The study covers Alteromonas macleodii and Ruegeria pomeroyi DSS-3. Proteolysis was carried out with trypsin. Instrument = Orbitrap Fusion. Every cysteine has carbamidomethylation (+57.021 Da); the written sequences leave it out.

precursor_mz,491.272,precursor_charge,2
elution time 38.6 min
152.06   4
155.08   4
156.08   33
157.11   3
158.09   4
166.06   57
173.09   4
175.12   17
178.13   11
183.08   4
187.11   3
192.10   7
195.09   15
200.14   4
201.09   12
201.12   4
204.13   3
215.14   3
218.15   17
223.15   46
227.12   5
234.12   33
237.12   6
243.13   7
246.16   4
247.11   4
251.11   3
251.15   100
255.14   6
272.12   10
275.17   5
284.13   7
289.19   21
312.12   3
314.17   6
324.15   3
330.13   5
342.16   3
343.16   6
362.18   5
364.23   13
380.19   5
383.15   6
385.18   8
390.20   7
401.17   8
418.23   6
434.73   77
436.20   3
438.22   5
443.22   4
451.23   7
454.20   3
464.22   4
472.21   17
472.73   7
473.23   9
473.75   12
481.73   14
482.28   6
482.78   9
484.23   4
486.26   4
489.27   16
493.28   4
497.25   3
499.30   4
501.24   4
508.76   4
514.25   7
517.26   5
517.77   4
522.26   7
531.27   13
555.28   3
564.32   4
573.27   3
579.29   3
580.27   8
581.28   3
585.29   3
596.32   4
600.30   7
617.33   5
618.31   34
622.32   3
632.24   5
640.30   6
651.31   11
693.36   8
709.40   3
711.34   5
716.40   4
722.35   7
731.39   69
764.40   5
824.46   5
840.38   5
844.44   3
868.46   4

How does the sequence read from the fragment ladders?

From precursor m/z 491.272 and charge 2+, the neutral mass comes to 980.529 Da.

y-ion ladder, read starting at the C-terminus, from H2O plus a proton (19.018):
y2 218.15: +199.13 = a gap that may be A + K (this step gives no order)
y3 289.19: +71.04 = A
y4 418.23: +129.04 = E
y5 489.27: +71.04 = A
y6 618.31: +129.04 = E
y7 731.39: +113.08 = L/I
y8 868.46: +137.07 = H
From the last y ion up to MH+: 113.08 = L/I

b ions in order from the N-terminus, measured from a proton (1.007):
b2 251.15: +250.14 = a gap that may be H + L/I (this step gives no order)
b3 364.23: +113.08 = L/I
b4 493.28: +129.05 = E
b5 564.32: +71.04 = A
b6 693.36: +129.04 = E
b7 764.40: +71.04 = A
Mass difference, last b ion to MH+ minus H2O: 199.13 = a gap that may be A + K (this step gives no order)

That gives LHLEAEA(199.13 Da); these steps do not settle the rest. Read L as L or I.

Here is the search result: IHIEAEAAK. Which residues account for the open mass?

AK accounts for the 199.13 gap (calc. 199.132).
Whole peptide: calculated 980.529 Da, measured 980.529.

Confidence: confident, 99%
Assignments: 251.15: b2, 434.73: y8++, 731.39: y7, 223.15: a2, 618.31: y6, 289.19: y3, 218.15: y2, 489.27: y5, 364.23: b3, 201.09: internal EA, 272.12: internal AEA, 401.17: internal EAEA, 693.36: b6, 243.13: internal IE, 600.30: y6-H2O, 451.23: internal HIEA, 314.17: internal IEA, 418.23: y4, 343.16: internal AEAA, 764.40: b7, 380.19: internal HIE, 330.13: internal EAE, 362.18: internal HIE-H2O, 443.22: internal IEAE, 201.12: y2-NH3, 173.09: internal EA-CO, 200.14: y2-H2O, 868.46: y8, 564.32: b5, 183.08: internal EA-H2O, 493.28: b4, 312.12: internal EAE-H2O, 215.14: internal IE-CO